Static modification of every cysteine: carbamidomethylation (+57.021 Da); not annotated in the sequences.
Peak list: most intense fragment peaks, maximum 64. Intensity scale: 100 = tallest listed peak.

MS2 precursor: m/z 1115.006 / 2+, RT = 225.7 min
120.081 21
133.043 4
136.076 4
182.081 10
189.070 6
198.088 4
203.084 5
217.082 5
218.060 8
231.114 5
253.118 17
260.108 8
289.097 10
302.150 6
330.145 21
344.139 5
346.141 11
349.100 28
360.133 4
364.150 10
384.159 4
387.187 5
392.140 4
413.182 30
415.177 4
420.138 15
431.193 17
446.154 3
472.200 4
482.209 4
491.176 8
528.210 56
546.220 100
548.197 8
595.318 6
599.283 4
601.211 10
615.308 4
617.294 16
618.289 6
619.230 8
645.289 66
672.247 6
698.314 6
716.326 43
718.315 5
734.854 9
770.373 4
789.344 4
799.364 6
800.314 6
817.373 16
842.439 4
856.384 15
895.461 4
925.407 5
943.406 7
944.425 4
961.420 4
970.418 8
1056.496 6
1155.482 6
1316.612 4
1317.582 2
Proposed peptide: (pyro)-QAFTDVATGSLGQGLGAACGMAY
Estimated confidence: firm
Modified residues: cyclisation to pyroglutamate on the N-terminus | Molecular formula: C95H145N25O33S2 | Matched intensity: 83% | Neutral mass: 2227.997 Da | Residues the ladder does not order: Q1-F3, G9-S10, G12-Q13, G16-A17, C19-G20
Interpreted peaks:
mz,ion
182.081,y1
253.118,y2
384.159,y3
601.211,y5
672.247,y6
800.314,y8
970.418,y10
1155.482,y12
330.145,b3
431.193,b4
546.220,b5
645.289,b6
716.326,b7
817.373,b8
961.420,b10
1316.612,b14
413.182,b4-H2O
528.210,b5-H2O
698.314,b7-H2O
799.364,b8-H2O
856.384,b9-H2O
1056.496,b11-H2O
302.150,a3
617.294,a6
189.070,int. GM
203.084,int. MA
217.082,int. TD
218.060,int. CG
260.108,int. GMA
289.097,int. ACG
346.141,int. FTD-H2O
349.100,int. CGM
360.133,int. GAAC
364.150,int. FTD
387.187,int. TDVA
420.138,int. ACGM
120.081,imm(F)
133.043,imm(C(cam))
136.076,imm(Y)

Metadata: Sample from Homo sapiens. These are HCD spectra.